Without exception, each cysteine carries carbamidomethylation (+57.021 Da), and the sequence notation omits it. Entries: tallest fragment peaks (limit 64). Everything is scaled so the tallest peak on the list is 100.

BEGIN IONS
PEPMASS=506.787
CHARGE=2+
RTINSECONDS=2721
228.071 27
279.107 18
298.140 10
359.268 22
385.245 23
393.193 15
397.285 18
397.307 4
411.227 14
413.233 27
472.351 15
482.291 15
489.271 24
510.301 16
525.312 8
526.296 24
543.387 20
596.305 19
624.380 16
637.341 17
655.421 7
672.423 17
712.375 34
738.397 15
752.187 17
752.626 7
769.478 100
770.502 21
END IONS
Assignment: DQPEALVLK
Confidence: very strong, 99%
PTMs: none
Matched intensity: 39%
Bond coverage: 5 of 8
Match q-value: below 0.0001
Peak labels: 298.140 -> internal-PEA; 359.268 -> y_3+; 385.245 -> y_7++; 411.227 -> internal-PEAL; 472.351 -> y_4+; 543.387 -> y_5+; 672.423 -> y_6+; 769.478 -> y_7+

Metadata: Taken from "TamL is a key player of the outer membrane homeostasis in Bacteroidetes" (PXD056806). The sample was taken from Flavobacterium johnsoniae. Experimental condition: medium: CYE medium. Proteins were subjected to digestion with trypsin. Recorded on timsTOF Pro.